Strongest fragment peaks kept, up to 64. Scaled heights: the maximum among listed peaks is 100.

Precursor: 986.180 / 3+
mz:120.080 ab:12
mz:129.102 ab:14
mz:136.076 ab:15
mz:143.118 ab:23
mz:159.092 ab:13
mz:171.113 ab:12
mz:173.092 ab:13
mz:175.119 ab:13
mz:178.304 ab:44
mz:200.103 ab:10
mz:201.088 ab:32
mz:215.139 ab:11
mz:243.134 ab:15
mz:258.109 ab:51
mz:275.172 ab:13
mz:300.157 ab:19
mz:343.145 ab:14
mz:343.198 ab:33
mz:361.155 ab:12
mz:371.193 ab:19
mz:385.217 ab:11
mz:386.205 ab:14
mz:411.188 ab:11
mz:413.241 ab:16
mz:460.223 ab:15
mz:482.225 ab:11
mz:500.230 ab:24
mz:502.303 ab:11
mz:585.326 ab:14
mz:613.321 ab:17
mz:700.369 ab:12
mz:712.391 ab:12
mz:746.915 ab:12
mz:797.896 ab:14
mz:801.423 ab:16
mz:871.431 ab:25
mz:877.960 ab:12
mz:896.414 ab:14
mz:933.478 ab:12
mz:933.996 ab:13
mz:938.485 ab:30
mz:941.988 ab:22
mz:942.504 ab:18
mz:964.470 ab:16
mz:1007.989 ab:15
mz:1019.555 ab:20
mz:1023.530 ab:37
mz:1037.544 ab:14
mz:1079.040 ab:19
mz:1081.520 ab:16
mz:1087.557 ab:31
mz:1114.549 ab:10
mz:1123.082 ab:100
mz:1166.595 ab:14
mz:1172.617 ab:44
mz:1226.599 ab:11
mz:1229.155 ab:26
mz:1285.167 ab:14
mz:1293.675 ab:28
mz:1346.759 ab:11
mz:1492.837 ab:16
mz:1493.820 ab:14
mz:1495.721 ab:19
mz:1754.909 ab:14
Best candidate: AEGLELVAQYQFDFGLRPSLGYVQQK (0.99)
Formula: C136H206N34O40
Calculated monoisotopic mass: 2955.5131 Da
Explained intensity: 68%
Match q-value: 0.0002
Interpreted peaks: 275.172: y(2); 502.303: y(4); 1019.555: y(9); 1492.837: y(13); 746.915: y(13)²⁺; 1754.909: y(15); 877.960: y(15)²⁺; 941.988: y(16)²⁺; 1023.530: y(17)²⁺; 1087.557: y(18)²⁺; 1123.082: y(19)²⁺; 1172.617: y(20)²⁺; 1229.155: y(21)²⁺; 1293.675: y(22)²⁺; 201.088: b(2); 258.109: b(3); 371.193: b(4); 500.230: b(5); 613.321: b(6); 712.391: b(7); 129.102: y(1)-H2O; 385.217: y(3)-H2O; 386.205: y(3)-NH3; 933.478: y(16)-NH3²⁺; 1079.040: y(18)-NH3²⁺; 1114.549: y(19)-NH3²⁺; 1285.167: y(22)-NH3²⁺; 482.225: b(5)-H2O; 173.092: a(2); 343.198: a(4); 585.326: a(6); 143.118: GL-CO internal; 171.113: GL internal; 200.103: AQ internal; 215.139: LE-CO internal; 243.134: LE internal; 300.157: EGL internal; 413.241: GLEL internal; 120.080: immonium F; 136.076: immonium Y

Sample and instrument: Proteolysis was carried out with trypsin. Instrument and fragmentation method: Orbitrap Fusion Lumos, HCD.